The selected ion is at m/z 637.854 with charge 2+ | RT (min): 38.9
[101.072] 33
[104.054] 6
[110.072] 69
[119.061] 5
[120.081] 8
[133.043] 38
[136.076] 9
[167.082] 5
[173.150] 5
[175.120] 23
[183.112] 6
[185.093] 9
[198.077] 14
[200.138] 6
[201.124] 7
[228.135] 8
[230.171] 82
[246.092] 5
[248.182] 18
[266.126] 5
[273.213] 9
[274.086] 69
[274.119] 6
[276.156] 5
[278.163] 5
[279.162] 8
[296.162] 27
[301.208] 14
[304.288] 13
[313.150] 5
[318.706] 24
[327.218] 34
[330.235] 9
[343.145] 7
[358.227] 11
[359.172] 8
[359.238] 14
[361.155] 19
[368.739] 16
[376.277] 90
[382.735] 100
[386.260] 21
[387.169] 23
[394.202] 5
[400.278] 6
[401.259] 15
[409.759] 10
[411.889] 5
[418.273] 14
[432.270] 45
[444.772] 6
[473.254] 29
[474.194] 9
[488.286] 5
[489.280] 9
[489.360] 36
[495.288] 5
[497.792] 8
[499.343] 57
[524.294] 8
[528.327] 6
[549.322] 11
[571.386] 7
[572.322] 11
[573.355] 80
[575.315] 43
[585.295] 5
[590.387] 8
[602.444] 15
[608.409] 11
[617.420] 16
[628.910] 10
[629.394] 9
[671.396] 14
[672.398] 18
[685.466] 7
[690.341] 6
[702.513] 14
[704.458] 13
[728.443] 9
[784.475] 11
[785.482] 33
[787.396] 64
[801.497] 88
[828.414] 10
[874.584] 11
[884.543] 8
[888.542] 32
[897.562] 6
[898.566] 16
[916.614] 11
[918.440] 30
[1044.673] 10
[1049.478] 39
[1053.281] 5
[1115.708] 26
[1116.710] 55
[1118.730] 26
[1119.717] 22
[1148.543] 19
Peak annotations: Q immonium at 101.072 | C(cam) immonium at 133.043 | intact tag at 230.171 | a2 at 246.092 | b2 at 274.086 | int. PSQ at 313.150 | int. C(+57.02)LS-H2O at 343.145 | a3 at 359.172 | int. C(+57.02)LS at 361.155 | y1 at 376.277 | b3 at 387.169 | y5 2+ at 401.259 | y6 2+ at 444.772 | b4 at 474.194 | y2 at 489.360 | y8-H2O 2+ at 572.322 | y3 at 617.420 | y4 at 704.458 | y5-NH3 at 784.475 | y5 at 801.497 | y6 at 888.542
Interpretation: (+42.01)-AC(+57.02)LSPSQLK(+229.16) (0.99)
Formula: C52[13C]4H96N13[15N]O17S; Calculated monoisotopic mass: 1273.6903 Da; Backbone bonds with an ion: 7 of 8; Precursor neutral mass: 1273.693 Da; Order not fixed by the main ion series: A1-C2
Likely also present: (+229.16)-GVLHQVMMPDSEALR, charge 3, m/z 638.01; its peaks: y1 at 175.120 | y3 at 359.238 | b2 at 386.260 | y4 at 488.286 | b3 at 499.343 | y5 at 575.315 | y6 at 690.341 | y7 at 787.396 | y8 at 918.440 | y9 at 1049.478 | y10 at 1148.543

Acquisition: The sample derives from Rattus norvegicus. The sample: material: adenohypophysis; multiplexed conditions: negative control and GnRH (gonadorelin) treated. The peptides result from digestion with trypsin. Spectra were acquired by HCD fragmentation; the instrument was Q Exactive HF.